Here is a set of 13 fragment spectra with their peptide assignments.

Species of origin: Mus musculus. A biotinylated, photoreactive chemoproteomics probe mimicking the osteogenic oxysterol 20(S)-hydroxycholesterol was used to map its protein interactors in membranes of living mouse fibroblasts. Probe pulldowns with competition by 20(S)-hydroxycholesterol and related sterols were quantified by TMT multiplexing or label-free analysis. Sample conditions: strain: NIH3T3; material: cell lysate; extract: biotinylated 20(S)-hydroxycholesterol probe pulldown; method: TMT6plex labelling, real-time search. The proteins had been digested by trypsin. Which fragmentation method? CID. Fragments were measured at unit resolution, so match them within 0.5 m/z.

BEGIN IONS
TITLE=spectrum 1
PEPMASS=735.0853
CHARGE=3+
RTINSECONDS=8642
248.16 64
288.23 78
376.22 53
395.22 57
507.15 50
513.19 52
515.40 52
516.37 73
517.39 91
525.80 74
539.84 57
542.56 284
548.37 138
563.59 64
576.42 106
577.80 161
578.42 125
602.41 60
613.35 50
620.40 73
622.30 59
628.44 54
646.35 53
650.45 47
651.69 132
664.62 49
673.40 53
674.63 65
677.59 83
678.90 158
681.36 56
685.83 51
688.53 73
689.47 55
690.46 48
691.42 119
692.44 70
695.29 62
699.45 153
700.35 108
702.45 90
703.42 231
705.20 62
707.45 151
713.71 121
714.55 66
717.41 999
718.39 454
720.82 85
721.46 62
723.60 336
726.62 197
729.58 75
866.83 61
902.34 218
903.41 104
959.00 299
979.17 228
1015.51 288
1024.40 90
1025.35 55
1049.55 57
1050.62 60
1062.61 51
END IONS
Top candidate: [+229.1629]-ALVTLGNNAAFSTNQAIIR
Posterior probability: 0.90
Precursor mass error: +0.8 ppm
Protein: Armadillo repeat-containing protein 10 (Armc10, Q9D0L7)
Location: 80-98
Measured neutral mass: 2202.234 Da
Matched peaks: 288.23: y2 | 542.56: b9(2+) | 577.80: b10(2+) | 651.69: b11(2+) | 699.45: a5 | 902.34: y8 or b16(2+) | 959.00: b17(2+) | 1015.51: b18(2+) | 1049.55: y9

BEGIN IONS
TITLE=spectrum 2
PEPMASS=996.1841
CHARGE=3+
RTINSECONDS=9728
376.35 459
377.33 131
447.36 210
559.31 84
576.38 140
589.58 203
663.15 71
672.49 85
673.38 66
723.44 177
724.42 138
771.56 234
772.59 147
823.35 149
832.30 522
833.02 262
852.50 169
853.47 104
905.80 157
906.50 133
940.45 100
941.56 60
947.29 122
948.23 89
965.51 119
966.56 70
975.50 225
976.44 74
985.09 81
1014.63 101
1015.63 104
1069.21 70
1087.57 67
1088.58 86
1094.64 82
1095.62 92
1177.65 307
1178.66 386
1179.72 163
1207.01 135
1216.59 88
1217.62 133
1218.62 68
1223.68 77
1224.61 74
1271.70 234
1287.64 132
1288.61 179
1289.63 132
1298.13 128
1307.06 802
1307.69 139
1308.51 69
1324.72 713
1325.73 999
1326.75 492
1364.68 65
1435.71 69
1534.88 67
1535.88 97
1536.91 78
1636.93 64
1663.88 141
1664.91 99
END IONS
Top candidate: [+229.1629]-SELLVDQYFPLTQEELEM[+15.9949]EAK[+229.1629]
Posterior probability: 0.99
Precursor mass error: +0.2 ppm
Protein: Perilipin-2 (Plin2, P43883)
Location: 181-201
Measured neutral mass: 2985.530 Da
Matched peaks: 376.35: y1 | 377.33: y1 iso1 | 447.36: y2 | 559.31: b3 | 576.38: y3 | 589.58: b8(2+) | 672.49: b4 | 723.44: y4 | 771.56: b5 | 772.59: b5 iso1 | 832.30: y12(2+) | 852.50: y5 | 853.47: y5 iso1 | 905.80: y13(2+) | 947.29: b14(2+) | 965.51: y6 | 966.56: y6 iso1 | 1014.63: b7 | 1094.64: y7 | 1177.65: b8 | 1223.68: y8 | 1224.61: y8 iso1 | 1307.69: b9-NH3 | 1308.51: b9-NH3 iso1 | 1324.72: b9 | 1435.71: y10-NH3 | 1534.88: b11

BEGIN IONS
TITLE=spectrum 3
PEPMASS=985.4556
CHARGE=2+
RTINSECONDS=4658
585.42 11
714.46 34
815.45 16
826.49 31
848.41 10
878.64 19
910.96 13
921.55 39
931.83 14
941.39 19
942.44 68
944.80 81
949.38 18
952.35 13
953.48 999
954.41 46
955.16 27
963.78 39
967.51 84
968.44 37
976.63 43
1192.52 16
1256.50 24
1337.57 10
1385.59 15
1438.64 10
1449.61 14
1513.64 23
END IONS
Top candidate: [+229.1629]-NIQETC[+57.0215]M[+15.9949]SQTGWNR
Posterior probability: 0.90
Precursor mass error: -0.9 ppm
Protein: Glucose-6-phosphate 1-dehydrogenase X (G6pdx, Q00612)
Location: 153-166
Measured neutral mass: 1968.897 Da
Matched peaks: 585.42: b3 | 714.46: b4 | 815.45: b5 | 976.63: prec-H2O(2+) | 1192.52: b8-NH3 | 1256.50: y10 | 1438.64: b10 | 1513.64: y12

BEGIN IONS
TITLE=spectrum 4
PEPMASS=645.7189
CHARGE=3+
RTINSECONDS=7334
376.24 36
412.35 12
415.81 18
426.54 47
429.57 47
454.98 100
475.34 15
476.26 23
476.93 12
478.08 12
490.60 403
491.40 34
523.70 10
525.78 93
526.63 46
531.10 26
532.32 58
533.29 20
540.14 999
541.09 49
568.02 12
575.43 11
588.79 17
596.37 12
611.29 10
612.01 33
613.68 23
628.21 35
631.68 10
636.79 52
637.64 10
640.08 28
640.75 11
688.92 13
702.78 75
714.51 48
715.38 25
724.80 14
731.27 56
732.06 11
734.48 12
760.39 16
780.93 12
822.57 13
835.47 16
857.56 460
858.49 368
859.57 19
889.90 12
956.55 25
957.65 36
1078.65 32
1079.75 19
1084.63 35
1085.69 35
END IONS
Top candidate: [+229.1629]-GSGLGLHGAVPDIGVK[+229.1629]
Posterior probability: 0.99
Precursor mass error: -0.3 ppm
Protein: AHNAK nucleoprotein (Ahnak, E9Q616)
Location: 5302-5317
Measured neutral mass: 1934.135 Da
Matched peaks: 376.24: y1 | 454.98: b8(2+) | 490.60: b9(2+) | 532.32: y3 | 533.29: y3 iso1 | 540.14: b10(2+) | 714.51: b6 | 715.38: b6 iso1 | 857.56: y6 | 956.55: y7 | 1078.65: b10 | 1079.75: b10 iso1 | 1084.63: y9

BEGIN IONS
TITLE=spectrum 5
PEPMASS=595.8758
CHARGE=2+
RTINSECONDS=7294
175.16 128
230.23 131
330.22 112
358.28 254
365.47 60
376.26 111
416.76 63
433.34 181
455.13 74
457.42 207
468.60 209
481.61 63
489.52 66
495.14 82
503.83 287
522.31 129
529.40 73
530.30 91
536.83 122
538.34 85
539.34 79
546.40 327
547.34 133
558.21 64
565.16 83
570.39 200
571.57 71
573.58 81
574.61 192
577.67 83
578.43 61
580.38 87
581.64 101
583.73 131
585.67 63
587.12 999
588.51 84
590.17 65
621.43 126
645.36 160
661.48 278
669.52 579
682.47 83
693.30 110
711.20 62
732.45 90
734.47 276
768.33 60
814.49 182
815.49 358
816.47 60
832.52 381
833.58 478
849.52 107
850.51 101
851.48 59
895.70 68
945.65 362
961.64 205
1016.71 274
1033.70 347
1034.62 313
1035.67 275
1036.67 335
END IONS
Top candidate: [+229.1629]-QVLVYLAR
Posterior probability: 0.99
Precursor mass error: -1.3 ppm
Protein: Carboxypeptidase D (Cpd, O89001)
Location: 146-153
Measured neutral mass: 1189.737 Da
Matched peaks: 175.16: y1 | 330.22: a1 | 358.28: b1 | 457.42: b2 | 522.31: y4 | 570.39: b3 | 571.57: b3 iso1 | 587.12: prec-H2O(2+) | 621.43: y5 | 669.52: b4 | 734.47: y6 | 814.49: b5-H2O | 815.49: b5-NH3 | 832.52: b5 | 833.58: y7 | 945.65: b6 | 1016.71: b7

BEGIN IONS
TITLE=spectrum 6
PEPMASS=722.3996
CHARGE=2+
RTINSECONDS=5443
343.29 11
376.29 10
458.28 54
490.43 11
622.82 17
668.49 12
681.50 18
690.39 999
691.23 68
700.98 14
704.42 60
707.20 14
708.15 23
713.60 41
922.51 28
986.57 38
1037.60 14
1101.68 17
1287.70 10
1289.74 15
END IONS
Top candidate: [+229.1629]-IDM[+15.9949]TTFNK[+229.1629]
Posterior probability: 0.90
Precursor mass error: +0.1 ppm
Protein: Protein delta homolog 1 (Dlk1, Q09163)
Location: 371-378
Measured neutral mass: 1442.785 Da
Matched peaks: 343.29: b1 | 376.29: y1 | 458.28: b2 | 490.43: y2 | 713.60: prec-H2O(2+) | 986.57: y6

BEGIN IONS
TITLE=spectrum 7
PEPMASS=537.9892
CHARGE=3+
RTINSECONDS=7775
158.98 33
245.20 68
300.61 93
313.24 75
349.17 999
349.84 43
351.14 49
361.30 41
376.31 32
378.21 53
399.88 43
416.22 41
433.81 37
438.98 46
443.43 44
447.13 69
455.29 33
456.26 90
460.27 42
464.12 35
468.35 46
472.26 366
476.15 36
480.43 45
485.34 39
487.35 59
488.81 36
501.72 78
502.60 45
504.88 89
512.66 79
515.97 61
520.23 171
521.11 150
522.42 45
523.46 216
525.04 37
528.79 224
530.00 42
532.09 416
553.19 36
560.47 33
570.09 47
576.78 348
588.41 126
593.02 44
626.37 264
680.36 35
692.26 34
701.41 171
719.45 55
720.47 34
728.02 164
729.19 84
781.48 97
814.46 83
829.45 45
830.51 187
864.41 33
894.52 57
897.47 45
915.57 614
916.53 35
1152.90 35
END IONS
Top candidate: [+229.1629]-VRPDTIIQVWR
Posterior probability: 0.99
Precursor mass error: -0.1 ppm
Protein: Beta-hexosaminidase subunit alpha (Hexa, P29416)
Location: 382-392
Measured neutral mass: 1610.946 Da
Matched peaks: 158.98: immonium W | 349.17: b4(2+) | 351.14: y5(2+) | 361.30: y2 | 399.88: b5(2+) | 456.26: b6(2+) | 460.27: y3 | 468.35: b2-NH3 | 485.34: b2 | 515.97: y8(2+) | 532.09: prec-H2O(3+) | 576.78: b8(2+) | 588.41: y4 | 626.37: b9(2+) | 680.36: b4-NH3 | 701.41: y5 | 719.45: b10(2+) | 781.48: b5-NH3 | 814.46: y6 | 915.57: y7 | 916.53: y7 iso1 | 1152.90: b8

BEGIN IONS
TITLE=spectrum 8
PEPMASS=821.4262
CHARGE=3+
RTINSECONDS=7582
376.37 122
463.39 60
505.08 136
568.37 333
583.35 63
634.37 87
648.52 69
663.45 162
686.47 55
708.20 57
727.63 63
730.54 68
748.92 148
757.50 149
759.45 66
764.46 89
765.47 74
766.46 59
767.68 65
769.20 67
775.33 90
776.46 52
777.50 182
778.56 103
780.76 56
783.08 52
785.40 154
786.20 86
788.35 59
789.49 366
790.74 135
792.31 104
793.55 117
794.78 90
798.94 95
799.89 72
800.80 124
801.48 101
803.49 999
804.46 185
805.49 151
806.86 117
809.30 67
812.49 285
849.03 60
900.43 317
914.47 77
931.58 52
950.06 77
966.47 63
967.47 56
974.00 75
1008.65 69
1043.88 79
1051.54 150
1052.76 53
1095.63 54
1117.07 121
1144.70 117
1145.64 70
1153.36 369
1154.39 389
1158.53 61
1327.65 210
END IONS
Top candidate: [+229.1629]-MGC[+57.0215]GMAEFVDK[+229.1629]DVTSK[+229.1629]
Posterior probability: 0.99
Precursor mass error: -2.3 ppm
Measured neutral mass: 2461.257 Da
Matched peaks: 376.37: y1 | 463.39: y2 | 568.37: y6(2+) | 663.45: y4 | 748.92: y9(2+) | 849.03: y11(2+) | 900.43: b12(2+) | 914.47: y12(2+) | 950.06: b13(2+) | 966.47: b7 | 1051.54: y15(2+) | 1327.65: b10

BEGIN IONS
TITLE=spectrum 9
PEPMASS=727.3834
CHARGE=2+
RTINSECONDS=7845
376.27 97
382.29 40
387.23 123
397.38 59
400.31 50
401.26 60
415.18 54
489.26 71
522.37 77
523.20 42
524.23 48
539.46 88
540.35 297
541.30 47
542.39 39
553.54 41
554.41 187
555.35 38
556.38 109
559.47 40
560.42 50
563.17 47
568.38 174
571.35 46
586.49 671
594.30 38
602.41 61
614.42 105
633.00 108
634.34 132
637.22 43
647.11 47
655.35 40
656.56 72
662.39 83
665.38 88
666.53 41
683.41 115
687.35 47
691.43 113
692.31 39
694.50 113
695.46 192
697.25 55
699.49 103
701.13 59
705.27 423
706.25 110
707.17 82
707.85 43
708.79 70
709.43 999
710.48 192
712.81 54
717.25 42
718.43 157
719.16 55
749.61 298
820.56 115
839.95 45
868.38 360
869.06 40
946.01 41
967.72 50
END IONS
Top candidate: [+42.0106]-M[+15.9949]EPFAAYPLK[+229.1629]
Posterior probability: 0.99
Precursor mass error: -0.2 ppm
Protein: Probable glutathione peroxidase 8 (Gpx8, Q9D7B7)
Location: 1-10
Measured neutral mass: 1452.752 Da
Matched peaks: 376.27: y1 | 563.17: b4 | 568.38: y8(2+) or y3-H2O | 586.49: y3 | 633.00: y9(2+) | 634.34: b5 | 687.35: b6-H2O | 705.27: b6 | 706.25: b6 iso1 | 718.43: prec-H2O(2+) | 749.61: y4 | 820.56: y5 | 868.38: b7

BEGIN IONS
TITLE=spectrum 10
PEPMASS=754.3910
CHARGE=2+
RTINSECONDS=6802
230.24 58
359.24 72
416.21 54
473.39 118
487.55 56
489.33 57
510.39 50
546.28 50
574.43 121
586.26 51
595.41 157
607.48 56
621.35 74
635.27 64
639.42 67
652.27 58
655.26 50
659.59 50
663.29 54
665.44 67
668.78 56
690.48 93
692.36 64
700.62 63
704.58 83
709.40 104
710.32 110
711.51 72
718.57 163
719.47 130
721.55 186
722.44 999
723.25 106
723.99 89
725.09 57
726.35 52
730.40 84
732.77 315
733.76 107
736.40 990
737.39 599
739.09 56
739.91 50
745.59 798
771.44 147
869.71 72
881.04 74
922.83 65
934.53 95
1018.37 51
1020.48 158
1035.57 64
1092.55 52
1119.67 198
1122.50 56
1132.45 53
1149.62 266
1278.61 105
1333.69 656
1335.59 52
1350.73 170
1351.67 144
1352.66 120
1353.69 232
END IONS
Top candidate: [+229.1629]-EGGTYPWVVDR
Posterior probability: 0.99
Precursor mass error: +0.3 ppm
Measured neutral mass: 1506.767 Da
Matched peaks: 359.24: b1 | 416.21: b2 | 473.39: b3 | 546.28: a4 | 574.43: b4 | 709.40: a5 | 745.59: prec-H2O(2+) | 771.44: y6 | 934.53: y7 | 1020.48: b7 | 1035.57: y8 | 1092.55: y9 | 1119.67: b8 | 1149.62: y10 | 1333.69: b10

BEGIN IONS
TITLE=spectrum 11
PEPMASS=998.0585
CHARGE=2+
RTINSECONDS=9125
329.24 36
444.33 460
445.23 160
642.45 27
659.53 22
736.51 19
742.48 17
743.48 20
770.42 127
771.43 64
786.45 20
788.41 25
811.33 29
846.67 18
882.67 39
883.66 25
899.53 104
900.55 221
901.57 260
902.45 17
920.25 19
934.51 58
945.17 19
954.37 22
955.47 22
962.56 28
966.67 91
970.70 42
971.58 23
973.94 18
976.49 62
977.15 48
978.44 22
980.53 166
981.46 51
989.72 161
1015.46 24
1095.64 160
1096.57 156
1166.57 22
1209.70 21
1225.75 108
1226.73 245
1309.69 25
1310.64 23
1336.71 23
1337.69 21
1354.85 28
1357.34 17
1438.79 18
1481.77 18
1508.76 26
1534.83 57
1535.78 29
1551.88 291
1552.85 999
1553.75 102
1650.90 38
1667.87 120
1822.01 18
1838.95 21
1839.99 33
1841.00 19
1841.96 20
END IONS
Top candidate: [+229.1629]-VDPTQPIDLTQLVNGR
Posterior probability: 0.99
Precursor mass error: +1.3 ppm
Protein: Large ribosomal subunit protein uL15m (Mrpl15, Q9CPR5)
Location: 109-124
Measured neutral mass: 1994.102 Da
Matched peaks: 329.24: b1 | 444.33: b2 | 445.23: y4 | 642.45: b4 | 742.48: a5 | 770.42: b5 | 771.43: b5 iso1 | 900.55: y8 | 962.56: b7-H2O | 980.53: b7 | 981.46: b7 iso1 | 1015.46: y9 | 1095.64: b8 | 1225.75: y11 | 1309.69: b10 | 1310.64: b10 iso1 | 1336.71: y12-NH3 | 1337.69: y12-NH3 iso1 | 1534.83: y14-NH3 | 1535.78: y14-NH3 iso1 | 1551.88: y14

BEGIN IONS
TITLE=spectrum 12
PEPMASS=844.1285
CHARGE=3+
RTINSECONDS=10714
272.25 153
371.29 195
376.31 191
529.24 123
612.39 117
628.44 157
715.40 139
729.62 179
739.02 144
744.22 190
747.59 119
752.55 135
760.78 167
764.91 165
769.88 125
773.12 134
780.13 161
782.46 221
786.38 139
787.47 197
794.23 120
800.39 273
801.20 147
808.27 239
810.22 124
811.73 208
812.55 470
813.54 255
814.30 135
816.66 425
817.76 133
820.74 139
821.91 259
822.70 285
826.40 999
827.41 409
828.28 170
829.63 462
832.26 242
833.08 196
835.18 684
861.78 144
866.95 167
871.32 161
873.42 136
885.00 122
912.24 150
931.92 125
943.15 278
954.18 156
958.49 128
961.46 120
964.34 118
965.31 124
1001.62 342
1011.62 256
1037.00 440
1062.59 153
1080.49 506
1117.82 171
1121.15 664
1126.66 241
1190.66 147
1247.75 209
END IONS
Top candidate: [+229.1629]-DALVNAVVDPLSAYSSAVASVPR
Posterior probability: 0.99
Precursor mass error: -0.2 ppm
Protein: SEC24 homolog B, COPII coat complex component (Sec24b, Q80ZX0)
Location: 1023-1045
Measured neutral mass: 2529.364 Da
Matched peaks: 272.25: y2 | 371.29: y3 | 529.24: y5 or b3 | 628.44: y6 or b4 | 739.02: b13-H2O(2+) | 760.78: y15(2+) | 786.38: y8 | 810.22: y16(2+) | 829.63: b14(2+) | 873.42: y9 or b15(2+) | 943.15: b17-H2O(2+) or y19-H2O(2+) | 1001.62: y20(2+) or b18(2+) | 1011.62: b8 | 1037.00: b19(2+) | 1080.49: b20(2+) | 1121.15: b21-H2O(2+) | 1126.66: b9

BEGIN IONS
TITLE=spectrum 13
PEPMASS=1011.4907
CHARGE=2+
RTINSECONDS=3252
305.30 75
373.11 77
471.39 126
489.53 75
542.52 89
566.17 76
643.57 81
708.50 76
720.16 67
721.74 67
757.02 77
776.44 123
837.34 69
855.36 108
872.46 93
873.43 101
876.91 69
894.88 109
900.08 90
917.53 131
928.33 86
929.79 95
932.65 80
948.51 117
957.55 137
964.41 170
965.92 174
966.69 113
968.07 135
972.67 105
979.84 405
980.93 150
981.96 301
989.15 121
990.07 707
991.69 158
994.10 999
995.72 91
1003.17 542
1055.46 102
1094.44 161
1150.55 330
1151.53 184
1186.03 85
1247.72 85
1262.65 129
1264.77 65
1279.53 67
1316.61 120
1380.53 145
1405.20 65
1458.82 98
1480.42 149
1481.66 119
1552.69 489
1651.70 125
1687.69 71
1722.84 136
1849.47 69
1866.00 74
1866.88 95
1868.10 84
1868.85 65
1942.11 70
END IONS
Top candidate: [+229.1629]-AAVATTQGEQEAAETC[+57.0215]R
Posterior probability: 0.90
Precursor mass error: -0.9 ppm
Protein: Nucleolar complex protein 2 homolog (Noc2l, Q9WV70)
Location: 180-196
Measured neutral mass: 2020.967 Da
Matched peaks: 471.39: b3 | 542.52: b4 | 643.57: b5 | 776.44: y14(2+) | 855.36: b7-NH3 | 872.46: b7 | 929.79: b8 | 964.41: y8 | 1150.55: y10 | 1151.53: y10 iso1 | 1480.42: y13 | 1687.69: b15